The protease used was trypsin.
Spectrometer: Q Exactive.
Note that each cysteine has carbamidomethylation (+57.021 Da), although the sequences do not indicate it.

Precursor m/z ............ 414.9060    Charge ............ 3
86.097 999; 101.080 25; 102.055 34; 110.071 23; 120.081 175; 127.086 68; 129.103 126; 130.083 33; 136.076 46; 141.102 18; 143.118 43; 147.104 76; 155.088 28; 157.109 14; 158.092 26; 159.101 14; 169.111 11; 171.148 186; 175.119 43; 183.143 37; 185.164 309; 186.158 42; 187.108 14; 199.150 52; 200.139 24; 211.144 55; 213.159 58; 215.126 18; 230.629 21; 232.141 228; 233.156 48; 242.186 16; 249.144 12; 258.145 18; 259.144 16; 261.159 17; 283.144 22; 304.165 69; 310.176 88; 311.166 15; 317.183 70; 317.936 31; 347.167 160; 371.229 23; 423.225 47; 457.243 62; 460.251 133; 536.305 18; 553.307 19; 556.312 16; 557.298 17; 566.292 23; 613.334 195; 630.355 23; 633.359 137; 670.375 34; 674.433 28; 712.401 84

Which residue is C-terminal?
Arginine, R.

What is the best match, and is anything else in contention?
LKEIEGIIDGR
Reliability: confident
Could also be: nothing close

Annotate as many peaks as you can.
immonium L/I 86.097, immonium E 102.055, y1-18 157.109, y1-17 158.092, y1 175.119, y4^2 230.629, y2 232.141, b2 242.186, int KE 258.145, y3 347.167, b3 371.229, y4 460.251, y5-17 556.312, y6-17 613.334, y6 630.355, b6 670.375

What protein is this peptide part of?
Lipoxygenase (GSMUA_214390.1, A0A804IAY4, Musa acuminata), residues 858 to 868; it is shared, with other genes numbering 1.

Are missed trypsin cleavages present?
1 altogether: after K2.

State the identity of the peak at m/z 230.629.
The peak at m/z 230.629 is assigned to y4^2, which represents the last 4 residues (IDGR), charge 2+.